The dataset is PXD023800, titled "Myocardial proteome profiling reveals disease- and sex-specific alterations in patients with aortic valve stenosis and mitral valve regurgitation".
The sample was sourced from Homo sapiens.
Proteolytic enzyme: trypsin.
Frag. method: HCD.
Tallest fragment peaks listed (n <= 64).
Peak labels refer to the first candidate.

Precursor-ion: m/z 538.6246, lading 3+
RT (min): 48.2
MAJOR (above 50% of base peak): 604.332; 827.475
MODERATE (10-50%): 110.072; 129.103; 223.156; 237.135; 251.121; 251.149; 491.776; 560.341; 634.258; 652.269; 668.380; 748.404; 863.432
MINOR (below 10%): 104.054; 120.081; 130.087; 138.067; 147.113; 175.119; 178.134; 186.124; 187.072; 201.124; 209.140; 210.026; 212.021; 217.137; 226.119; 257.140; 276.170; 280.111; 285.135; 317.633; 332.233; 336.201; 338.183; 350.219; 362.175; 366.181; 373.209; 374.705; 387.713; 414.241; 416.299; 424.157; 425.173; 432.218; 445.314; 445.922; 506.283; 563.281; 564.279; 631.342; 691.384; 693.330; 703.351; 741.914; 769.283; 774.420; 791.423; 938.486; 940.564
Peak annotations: 175.119 y1 +R, 336.201 y6++, 491.776 y9++ +PVD, 604.332 y11++ +PQ, 668.380 y12++ +K, 445.922 y12+++, 741.914 y13++ +F, 251.121 a2, 104.054 Imm-M, 120.081 Imm-F
Suggested sequence: MFKPQPVDRPVGSR (prob. 0.90)
Chemical formula: C71H116N22O19S
Precursor mass error: +0.7 ppm
Explained intensity: 20%
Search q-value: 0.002
Order taken from the database: P4-Q5, P6-D8, R9-S13